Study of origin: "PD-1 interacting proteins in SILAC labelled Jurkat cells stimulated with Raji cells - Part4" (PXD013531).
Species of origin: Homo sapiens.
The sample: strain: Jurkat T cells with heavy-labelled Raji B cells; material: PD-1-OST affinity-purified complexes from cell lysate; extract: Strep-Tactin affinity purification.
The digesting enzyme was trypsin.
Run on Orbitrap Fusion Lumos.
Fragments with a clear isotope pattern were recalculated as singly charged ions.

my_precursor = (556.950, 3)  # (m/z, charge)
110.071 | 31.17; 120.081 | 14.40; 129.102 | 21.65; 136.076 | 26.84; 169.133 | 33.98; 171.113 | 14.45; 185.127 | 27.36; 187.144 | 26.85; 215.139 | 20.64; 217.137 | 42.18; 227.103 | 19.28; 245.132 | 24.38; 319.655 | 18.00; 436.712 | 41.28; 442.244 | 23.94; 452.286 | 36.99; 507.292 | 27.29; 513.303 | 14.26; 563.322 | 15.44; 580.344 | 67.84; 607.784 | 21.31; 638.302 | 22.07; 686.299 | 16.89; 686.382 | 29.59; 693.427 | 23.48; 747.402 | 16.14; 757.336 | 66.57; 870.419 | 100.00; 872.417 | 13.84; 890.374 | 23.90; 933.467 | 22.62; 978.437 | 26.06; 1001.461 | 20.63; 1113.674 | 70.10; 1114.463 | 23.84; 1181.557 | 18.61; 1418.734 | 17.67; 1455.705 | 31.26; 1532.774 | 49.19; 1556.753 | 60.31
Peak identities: no ion series assigned
Likeliest peptide: unassigned
Observed mass: 1667.828 Da